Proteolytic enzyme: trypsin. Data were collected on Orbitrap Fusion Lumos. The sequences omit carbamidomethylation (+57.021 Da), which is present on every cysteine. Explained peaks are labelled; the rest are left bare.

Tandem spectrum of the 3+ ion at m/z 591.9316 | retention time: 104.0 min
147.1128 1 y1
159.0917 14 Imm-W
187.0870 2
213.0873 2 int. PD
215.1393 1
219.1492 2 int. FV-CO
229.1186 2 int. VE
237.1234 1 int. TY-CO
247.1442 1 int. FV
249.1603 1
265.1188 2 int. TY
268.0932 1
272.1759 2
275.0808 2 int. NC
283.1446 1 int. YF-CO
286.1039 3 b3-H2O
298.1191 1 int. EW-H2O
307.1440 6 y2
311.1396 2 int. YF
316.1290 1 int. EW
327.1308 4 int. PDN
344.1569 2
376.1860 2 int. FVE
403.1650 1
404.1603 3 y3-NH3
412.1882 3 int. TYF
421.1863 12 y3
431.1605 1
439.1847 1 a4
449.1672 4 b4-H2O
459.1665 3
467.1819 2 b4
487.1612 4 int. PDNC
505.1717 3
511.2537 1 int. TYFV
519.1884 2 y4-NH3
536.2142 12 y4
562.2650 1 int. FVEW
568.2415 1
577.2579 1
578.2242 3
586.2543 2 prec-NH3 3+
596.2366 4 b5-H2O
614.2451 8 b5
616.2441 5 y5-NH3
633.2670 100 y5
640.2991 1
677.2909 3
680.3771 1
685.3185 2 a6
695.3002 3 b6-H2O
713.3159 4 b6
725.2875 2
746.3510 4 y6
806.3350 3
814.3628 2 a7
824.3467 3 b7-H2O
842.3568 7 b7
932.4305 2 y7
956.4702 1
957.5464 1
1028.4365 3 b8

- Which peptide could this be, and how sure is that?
  N[Deamidated]STYFVEWIPDNCK
Confidence: almost certain

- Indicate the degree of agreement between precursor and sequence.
  m/z calculated: 591.9311. Resulting error: +0.8 ppm.

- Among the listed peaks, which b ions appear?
  b4, b5, b6, b7 and b8.